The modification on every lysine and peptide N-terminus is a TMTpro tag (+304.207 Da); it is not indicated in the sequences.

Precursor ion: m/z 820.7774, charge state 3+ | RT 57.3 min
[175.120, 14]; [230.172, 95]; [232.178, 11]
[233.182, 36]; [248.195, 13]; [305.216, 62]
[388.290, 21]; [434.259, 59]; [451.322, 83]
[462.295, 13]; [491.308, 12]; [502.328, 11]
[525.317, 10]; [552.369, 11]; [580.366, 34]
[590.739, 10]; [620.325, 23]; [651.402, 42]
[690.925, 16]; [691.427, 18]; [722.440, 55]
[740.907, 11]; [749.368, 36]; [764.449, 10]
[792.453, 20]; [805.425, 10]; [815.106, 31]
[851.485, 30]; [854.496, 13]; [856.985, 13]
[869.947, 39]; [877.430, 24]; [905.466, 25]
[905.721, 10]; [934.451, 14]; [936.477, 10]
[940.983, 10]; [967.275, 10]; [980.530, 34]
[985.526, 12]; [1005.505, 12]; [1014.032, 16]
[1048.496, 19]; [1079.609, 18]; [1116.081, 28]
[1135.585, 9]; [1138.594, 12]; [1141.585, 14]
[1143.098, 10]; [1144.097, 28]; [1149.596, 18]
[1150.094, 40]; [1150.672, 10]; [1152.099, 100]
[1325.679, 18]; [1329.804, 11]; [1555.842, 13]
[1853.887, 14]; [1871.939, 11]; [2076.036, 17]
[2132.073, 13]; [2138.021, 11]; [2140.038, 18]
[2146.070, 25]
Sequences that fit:
  EGEEGAGNKEEAAEK (prob. 99%)
Mods: only the fixed ones; Share of listed intensity explained: 47%; Cleavages seen: 13 of 14; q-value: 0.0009; Source protein: Protein PBDC1 (Pbdc1, Q9D0B6); Neutral mass: 2459.310 Da; Residues whose order the peaks leave open: G5-A6
Peaks accounted for:
intact tag: 305.216
b1: 434.259
y1: 451.322
y2: 580.366
b3: 620.325
y3: 651.402
y4: 722.440
b9++: 740.907
b4: 749.368
y9++: 792.453
b10++: 805.425
precursor-NH3+++: 815.106
y5: 851.485
b11++: 869.947
b6: 877.430
b12++: 905.466
b7: 934.451
b13++: 940.983
y6: 980.530
y13++: 985.526
b14++: 1005.505
y14++: 1014.032
b8: 1048.496

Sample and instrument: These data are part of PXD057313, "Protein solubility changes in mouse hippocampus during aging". The sample analysed here came from Mus musculus. The digestion used trypsin. Acquired on Orbitrap Exploris 480 with HCD.